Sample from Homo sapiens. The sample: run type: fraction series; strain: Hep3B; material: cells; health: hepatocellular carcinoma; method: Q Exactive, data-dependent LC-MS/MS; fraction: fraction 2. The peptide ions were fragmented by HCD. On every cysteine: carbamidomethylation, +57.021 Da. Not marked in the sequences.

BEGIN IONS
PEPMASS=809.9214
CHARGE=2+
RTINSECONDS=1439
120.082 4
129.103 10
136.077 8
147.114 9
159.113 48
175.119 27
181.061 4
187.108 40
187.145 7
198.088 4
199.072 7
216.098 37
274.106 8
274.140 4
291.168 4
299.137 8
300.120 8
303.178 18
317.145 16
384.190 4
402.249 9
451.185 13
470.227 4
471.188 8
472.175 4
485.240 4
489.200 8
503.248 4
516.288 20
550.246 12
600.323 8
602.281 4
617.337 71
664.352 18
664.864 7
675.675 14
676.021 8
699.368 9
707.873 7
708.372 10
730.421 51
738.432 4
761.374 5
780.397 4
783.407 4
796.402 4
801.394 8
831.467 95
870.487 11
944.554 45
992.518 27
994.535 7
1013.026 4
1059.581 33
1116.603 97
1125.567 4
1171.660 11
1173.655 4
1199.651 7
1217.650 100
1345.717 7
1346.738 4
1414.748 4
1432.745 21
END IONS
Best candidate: SVSQTGDLTITNVQR
Match probability: 0.99
Calculated mass: 1617.8322 Da; Error: -2.4 ppm; Share of listed intensity explained: 76%; Backbone bonds with an ion: 13 of 14; Source protein: Roundabout homolog 1 (ROBO1, Q9Y6N7); Taxon: Homo sapiens; Neutral mass: 1617.828 Da
Annotation:
1217.650,y11
1116.603,y10
831.467,y7
617.337,y5
730.421,y6
159.113,a2
944.554,y8
187.108,b2
216.098,SQ internal
1059.581,y9
175.119,y1
1432.745,y13
516.288,y4
303.178,y2
664.352,y12-H2O(2+)
317.145,SQT internal
708.372,y13-H2O(2+) 13C
402.249,y3
600.323,y11-H2O(2+)
274.106,TGD internal
299.137,SQT-H2O internal
1345.717,y12
707.873,y13-H2O(2+)
503.248,b5
274.140,b3
485.240,b5-H2O
198.088,SQ-H2O internal
384.190,b4-H2O